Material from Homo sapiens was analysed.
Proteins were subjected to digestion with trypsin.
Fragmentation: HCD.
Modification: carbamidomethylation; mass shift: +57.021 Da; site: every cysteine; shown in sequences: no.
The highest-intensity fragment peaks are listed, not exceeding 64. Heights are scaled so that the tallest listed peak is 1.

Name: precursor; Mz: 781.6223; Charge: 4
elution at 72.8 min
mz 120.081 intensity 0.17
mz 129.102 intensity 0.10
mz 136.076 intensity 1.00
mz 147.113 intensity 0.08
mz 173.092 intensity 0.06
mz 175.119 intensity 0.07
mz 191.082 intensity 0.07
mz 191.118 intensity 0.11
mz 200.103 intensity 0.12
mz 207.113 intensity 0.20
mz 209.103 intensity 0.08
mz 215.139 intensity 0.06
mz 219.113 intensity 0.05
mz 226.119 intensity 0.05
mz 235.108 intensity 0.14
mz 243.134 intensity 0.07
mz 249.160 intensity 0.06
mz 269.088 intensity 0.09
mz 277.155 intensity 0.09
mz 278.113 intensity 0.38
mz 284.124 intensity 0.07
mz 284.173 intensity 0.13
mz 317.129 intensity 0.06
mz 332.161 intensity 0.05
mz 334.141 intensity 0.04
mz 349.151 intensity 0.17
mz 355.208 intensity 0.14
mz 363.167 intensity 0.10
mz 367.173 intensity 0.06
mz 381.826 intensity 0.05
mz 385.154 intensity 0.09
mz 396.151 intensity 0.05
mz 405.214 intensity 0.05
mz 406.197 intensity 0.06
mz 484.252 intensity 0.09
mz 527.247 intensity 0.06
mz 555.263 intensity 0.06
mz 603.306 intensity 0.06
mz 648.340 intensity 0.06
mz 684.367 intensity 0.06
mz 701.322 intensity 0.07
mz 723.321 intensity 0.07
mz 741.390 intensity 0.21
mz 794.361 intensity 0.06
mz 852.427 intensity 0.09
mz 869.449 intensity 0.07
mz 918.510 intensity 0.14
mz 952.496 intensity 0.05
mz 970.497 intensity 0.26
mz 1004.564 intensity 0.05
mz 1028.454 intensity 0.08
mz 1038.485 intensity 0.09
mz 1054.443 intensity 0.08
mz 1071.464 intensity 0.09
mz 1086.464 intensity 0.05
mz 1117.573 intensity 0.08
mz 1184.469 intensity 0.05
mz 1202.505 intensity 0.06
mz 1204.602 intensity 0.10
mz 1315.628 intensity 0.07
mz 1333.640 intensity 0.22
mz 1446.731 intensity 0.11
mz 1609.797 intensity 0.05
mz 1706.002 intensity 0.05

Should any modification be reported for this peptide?
Yes, carbamylation on the N-terminus.

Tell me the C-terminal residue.
Lysine, symbol K.

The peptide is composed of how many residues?
Residue count: 28.

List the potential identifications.
1) [+43.0058]-AYAANSHQGQMLAQYIESFTQGSIEAHK [99%]

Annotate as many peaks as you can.
imm. F = 120.08 | y1-H2O = 129.10 | imm. Y = 136.08 | y1 = 147.11 | int. AQ = 200.10 | int. YA-CO = 207.11 | int. AH = 209.10 | int. IE-CO = 215.14 | int. YA = 235.11 | int. IE = 243.13 | int. YI-CO = 249.16 | int. YI = 277.16 | b2 = 278.11 | y2 = 284.17 | int. GQM = 317.13 | b3 = 349.15 | y3 = 355.21 | int. AQY = 363.17 | int. QYI = 405.21 | int. YIE = 406.20 | y4 = 484.25 | y6 = 684.37 | y7 = 741.39 | y8-NH3 = 852.43 | y8 = 869.45 | y9-H2O = 952.50 | y9 = 970.50 | b10-NH3 = 1054.44 | b10 = 1071.46 | y10 = 1117.57 | b11 = 1202.51 | y11 = 1204.60 | y12-H2O = 1315.63 | y12 = 1333.64 | y13 = 1446.73 | y14 = 1609.80